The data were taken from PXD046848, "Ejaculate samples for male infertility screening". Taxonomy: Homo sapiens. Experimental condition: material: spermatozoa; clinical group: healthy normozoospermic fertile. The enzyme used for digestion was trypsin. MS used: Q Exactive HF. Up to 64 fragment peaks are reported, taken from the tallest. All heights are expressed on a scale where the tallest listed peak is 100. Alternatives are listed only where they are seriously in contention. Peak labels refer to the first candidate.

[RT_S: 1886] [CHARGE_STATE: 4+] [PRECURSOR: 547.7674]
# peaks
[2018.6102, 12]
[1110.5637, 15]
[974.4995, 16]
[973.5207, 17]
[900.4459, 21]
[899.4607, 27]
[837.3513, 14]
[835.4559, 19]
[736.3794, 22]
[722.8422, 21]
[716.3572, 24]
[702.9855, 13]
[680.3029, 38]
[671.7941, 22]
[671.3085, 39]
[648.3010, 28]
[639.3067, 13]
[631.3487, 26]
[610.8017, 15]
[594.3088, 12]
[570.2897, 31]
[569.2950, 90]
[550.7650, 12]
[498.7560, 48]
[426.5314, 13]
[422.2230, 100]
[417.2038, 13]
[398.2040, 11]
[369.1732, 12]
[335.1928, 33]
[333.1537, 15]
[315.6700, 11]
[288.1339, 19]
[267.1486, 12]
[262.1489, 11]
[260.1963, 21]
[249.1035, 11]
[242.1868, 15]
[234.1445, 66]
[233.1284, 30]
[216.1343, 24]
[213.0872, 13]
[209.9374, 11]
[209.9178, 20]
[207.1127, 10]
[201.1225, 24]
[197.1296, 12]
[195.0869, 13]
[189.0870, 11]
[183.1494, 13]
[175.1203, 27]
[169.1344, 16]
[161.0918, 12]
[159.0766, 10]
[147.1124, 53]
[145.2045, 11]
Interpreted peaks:
mz,ion
147.11,y1 +K
234.14,y2 +S
335.19,y3 +T
422.22,y4 +S
569.30,y5 +F
716.36,y6 +F
1110.56,y10
242.19,b2 +LK
837.35,b7
680.30,b12++
216.13,y2-H2O
899.46,y8-NH3
610.80,y11-H2O++
671.31,b12-H2O++
671.79,b12-NH3++
161.09,internal ST-CO
189.09,internal ST
195.09,internal HG
201.12,internal SL
Peptide candidates:
- LKGEM[Oxidation]M[Oxidation]DLQHGSLFFSTSK, probability 0.99
Mods: oxidation on M5 and oxidation on M6
Elemental formula: C95H150N24O31S2
Mass error: +3.0 ppm
Source protein: L-lactate dehydrogenase C chain (LDHC, P07864)
Taxon: Homo sapiens
Order not fixed by the main ion series: L1-K2, G3-D7, L8-Q9, H10-S12